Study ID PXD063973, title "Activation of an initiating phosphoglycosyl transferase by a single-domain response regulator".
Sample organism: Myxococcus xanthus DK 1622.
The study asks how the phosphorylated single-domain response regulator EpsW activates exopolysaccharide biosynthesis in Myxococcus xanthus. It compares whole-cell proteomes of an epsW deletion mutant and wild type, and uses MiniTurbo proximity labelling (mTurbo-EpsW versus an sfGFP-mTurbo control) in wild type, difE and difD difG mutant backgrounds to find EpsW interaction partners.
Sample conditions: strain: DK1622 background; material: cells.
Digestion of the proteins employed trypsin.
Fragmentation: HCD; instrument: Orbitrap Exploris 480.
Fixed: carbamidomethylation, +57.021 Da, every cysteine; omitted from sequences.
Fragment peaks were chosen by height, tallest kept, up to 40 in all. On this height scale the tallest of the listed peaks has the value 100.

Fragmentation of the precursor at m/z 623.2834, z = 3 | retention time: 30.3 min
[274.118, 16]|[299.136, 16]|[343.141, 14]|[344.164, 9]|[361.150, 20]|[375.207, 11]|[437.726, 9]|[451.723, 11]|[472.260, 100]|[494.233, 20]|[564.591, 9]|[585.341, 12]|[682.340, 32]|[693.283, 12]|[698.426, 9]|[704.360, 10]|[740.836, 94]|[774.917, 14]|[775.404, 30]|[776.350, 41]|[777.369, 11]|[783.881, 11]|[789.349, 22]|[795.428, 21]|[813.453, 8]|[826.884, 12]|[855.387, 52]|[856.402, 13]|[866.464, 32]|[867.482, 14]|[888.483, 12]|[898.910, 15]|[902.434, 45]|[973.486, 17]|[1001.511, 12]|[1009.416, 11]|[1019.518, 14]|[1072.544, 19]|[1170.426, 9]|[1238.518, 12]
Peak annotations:
m/z 472.260: y4
m/z 740.836: y13 2+
m/z 855.387: y16 2+
m/z 776.350: y14 2+
m/z 973.486: y8
m/z 299.136: b4-H2O
m/z 898.910: y17 2+
m/z 826.884: y15 2+
m/z 585.341: y5
m/z 693.283: b8
m/z 375.207: y3
m/z 1170.426: b12
m/z 698.426: y6
m/z 813.453: y7
Best match: ASGTAPADMACDLLPPMK with a sodium ion in place of a proton (+21.982 Da) (unlocalised) [high, 90%]
Protein match: histidine kinase (MXAN_0612, Q1DEP3) | Taxon: Myxococcus xanthus | Neutral mass: 1866.828 Da